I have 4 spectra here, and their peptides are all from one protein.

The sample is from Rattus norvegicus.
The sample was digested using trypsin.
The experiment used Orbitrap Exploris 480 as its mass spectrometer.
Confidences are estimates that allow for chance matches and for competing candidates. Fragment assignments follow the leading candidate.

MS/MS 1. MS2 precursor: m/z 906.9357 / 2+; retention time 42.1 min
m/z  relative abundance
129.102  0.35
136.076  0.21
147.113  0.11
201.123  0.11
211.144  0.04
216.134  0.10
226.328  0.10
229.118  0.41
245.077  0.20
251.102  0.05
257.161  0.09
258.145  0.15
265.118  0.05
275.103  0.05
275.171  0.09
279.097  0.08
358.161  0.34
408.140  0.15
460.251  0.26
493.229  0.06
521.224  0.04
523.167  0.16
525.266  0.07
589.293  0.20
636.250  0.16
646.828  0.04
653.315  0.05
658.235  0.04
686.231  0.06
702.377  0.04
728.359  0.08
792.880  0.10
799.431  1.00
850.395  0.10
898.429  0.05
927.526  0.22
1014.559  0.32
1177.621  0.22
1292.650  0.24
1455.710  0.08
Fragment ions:
  147.113 y1
  275.171 y2
  460.251 y4
  589.293 y5
  702.377 y6
  799.431 y7
  927.526 y8
  1014.559 y9
  1177.621 y10
  1292.650 y11
  646.828 y11^2
  1455.710 y12
  728.359 y12^2
  792.880 y13^2
  850.395 y14^2
  229.118 b2
  358.161 b3
  521.224 b4
  636.250 b5
  129.102 y1-H2O
  257.161 y2-H2O
  258.145 y2-NH3
  201.123 a2
  493.229 a4
  898.429 precursor-NH3^2
  211.144 PI internal
  216.134 SK internal
  245.077 DE internal
  251.102 YS internal
  279.097 YD internal
  408.140 DEY internal
  523.167 DEYD internal
  525.266 PIEGQ internal
  136.076 Imm-Y
Best hit: IDEYDYSKPIEGQQK [confident, 99%]

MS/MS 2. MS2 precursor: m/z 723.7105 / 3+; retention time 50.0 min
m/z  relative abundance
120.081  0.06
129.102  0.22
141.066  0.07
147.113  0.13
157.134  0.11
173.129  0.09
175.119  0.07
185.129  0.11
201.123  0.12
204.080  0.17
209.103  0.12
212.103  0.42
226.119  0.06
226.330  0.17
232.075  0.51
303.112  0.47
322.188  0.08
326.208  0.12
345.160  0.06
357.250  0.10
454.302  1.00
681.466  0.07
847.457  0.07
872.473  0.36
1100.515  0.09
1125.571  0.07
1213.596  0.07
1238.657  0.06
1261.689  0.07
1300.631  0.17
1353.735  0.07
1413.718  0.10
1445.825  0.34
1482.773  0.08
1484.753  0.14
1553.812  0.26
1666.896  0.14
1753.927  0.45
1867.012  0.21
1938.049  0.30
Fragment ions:
  147.113 y1
  357.250 y3
  454.302 y4
  681.466 y6
  1353.735 y12
  1482.773 y13
  1553.812 y14
  1666.896 y15
  1753.927 y16
  1867.012 y17
  1938.049 y18
  232.075 b2
  303.112 b3
  129.102 y1-H2O
  204.080 a2
  157.134 AL-CO internal
  173.129 LS-CO internal
  185.129 AL internal
  201.123 LS internal
  345.160 C(cam)AL internal
Best hit: AC(cam)ALSIAESC(cam)RPGDKVPPIK [confident, 99%]

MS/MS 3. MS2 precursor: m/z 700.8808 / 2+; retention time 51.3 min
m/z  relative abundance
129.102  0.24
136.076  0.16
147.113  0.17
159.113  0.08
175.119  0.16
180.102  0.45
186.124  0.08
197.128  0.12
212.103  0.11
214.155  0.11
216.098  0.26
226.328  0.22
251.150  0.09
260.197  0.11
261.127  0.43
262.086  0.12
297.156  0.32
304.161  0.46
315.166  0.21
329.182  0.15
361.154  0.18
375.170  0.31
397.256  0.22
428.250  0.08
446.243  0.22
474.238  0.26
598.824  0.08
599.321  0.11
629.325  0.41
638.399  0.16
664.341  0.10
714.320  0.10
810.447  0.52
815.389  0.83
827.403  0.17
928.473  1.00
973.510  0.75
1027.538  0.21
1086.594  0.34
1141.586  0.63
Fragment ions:
  147.113 y1
  260.197 y2
  397.256 y3
  638.399 y5
  810.447 y7
  973.510 y8
  1086.594 y9
  315.166 b3
  428.250 b4
  129.102 y1-H2O
  598.824 y10-H2O^2
  599.321 y10-NH3^2
  297.156 b3-H2O
  159.113 a2
  329.182 SQL internal
  136.076 Imm-Y
Best hit: VSQLYGDLQHLK [confident, 99%]

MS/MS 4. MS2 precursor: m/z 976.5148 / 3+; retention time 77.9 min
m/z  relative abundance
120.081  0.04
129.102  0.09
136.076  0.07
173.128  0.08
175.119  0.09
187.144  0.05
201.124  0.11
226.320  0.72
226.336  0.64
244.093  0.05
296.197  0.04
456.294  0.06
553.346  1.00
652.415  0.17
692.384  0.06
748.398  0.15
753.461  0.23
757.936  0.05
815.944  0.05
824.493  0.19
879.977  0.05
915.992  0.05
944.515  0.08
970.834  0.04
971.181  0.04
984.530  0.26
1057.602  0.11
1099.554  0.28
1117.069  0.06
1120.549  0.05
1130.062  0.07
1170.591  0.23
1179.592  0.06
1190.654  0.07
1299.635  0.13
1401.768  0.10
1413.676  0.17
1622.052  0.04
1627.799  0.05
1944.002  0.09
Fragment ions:
  175.119 y1
  456.294 y4
  553.346 y5
  652.415 y6
  753.461 y7
  824.493 y8
  984.530 y9
  1099.554 y10
  1170.591 y11
  1299.635 y12
  1413.676 y13
  1627.799 y15
  201.124 b2
  748.398 b6
  944.515 b8
  1057.602 b9
  1401.768 b12
  757.936 b13^2
  1944.002 b17
  296.197 b3-H2O
  692.384 b12-H2O^2
  1130.062 b20-NH3^2
  1179.592 b21-NH3^2
  173.128 a2
  970.834 precursor-NH3^3
  244.093 NE internal
  136.076 Imm-Y
Best hit: VTLDYRPVIDKTLNEADC(cam)ATVPPAIR [confident, 99%]

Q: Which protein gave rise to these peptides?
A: Succinate dehydrogenase [ubiquinone] flavoprotein subunit, mitochondrial (Sdha, Q920L2).

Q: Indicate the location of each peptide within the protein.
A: ACALSIAESCRPGDKVPPIK (458-477), VSQLYGDLQHLK (531-542), IDEYDYSKPIEGQQK (593-607), VTLDYRPVIDKTLNEADCATVPPAIR (629-654).

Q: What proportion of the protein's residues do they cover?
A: 73 of its 656 residues (11%).